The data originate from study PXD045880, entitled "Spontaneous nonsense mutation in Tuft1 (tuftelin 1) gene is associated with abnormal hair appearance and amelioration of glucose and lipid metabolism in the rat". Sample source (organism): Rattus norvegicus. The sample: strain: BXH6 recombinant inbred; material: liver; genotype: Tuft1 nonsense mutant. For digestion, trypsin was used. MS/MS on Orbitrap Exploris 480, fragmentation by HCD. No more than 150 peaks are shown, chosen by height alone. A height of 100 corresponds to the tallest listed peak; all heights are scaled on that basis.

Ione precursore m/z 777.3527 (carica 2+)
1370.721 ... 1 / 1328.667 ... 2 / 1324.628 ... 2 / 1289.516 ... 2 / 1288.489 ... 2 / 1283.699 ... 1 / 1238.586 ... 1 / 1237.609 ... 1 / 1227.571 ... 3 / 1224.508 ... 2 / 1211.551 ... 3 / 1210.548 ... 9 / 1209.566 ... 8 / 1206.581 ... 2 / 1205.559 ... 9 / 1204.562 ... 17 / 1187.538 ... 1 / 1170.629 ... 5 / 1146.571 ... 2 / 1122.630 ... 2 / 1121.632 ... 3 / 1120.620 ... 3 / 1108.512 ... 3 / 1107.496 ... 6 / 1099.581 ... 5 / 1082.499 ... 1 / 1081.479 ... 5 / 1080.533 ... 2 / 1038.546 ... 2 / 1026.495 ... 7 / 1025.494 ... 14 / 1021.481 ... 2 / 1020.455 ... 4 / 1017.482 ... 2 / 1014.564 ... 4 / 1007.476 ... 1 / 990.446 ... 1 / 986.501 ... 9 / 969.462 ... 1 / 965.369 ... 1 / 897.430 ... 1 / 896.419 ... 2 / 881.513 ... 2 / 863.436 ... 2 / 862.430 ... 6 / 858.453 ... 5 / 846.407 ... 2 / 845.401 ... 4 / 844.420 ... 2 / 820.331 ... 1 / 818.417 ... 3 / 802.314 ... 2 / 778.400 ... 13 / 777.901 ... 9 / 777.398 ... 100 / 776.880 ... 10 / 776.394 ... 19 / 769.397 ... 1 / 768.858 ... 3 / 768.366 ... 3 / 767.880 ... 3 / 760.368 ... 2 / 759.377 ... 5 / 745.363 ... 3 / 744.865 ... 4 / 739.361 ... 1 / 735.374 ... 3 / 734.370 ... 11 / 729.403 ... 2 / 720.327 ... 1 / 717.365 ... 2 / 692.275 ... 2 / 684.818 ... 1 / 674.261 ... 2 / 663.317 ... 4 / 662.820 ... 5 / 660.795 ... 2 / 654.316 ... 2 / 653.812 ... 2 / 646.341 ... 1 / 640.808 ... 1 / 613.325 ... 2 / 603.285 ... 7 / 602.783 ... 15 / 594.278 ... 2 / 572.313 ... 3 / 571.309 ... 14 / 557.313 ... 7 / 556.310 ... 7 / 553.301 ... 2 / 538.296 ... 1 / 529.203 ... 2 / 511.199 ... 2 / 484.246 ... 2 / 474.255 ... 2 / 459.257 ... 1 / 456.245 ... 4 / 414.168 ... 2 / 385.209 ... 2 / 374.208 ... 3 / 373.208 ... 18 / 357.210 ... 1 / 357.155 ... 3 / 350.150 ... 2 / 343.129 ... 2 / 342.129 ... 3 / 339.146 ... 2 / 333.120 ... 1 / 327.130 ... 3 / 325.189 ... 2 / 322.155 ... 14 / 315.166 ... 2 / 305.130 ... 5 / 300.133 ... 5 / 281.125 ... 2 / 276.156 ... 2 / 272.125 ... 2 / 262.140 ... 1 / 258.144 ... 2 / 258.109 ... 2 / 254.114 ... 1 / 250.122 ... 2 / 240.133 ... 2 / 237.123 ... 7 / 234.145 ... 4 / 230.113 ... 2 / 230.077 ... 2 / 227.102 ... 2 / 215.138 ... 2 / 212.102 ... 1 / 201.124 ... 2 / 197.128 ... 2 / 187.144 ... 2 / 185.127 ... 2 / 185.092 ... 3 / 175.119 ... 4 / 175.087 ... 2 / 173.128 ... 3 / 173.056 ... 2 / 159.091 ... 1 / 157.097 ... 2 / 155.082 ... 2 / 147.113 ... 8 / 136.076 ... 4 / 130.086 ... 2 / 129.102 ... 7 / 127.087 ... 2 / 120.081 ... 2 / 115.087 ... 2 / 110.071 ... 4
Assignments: 129.102 [y1-H2O+], 130.086 [y1-NH3+], 136.076 [imm Y], 147.113 [y1+], 159.091 [imm W], 254.114 [int(PSS-H2O)], 272.125 [int(PSS)], 322.155 [a2+], 350.150 [b2+], 594.278 [y11-NH3++], 602.783 [y11++], 603.285 [y11++ isotope], 646.341 [y5+], 717.365 [y6+], 818.417 [y7+], 1020.455 [y9+], 1107.496 [y10+], 1187.538 [y11-NH3+], 1204.562 [y11+], 1205.559 [y11+ isotope]
Sequence: WYPSSDTAQQGWK
Match probability: 99%
Modifications: none | Monoisotopic mass: 1552.6947 Da | Error: -2.5 ppm | Explained intensity: 17% | Bond coverage: 7 of 12 | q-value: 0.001 | Measured neutral mass: 1552.691 Da | Residues whose order the peaks leave open: W1-Y2, S5-D6, Q9-W12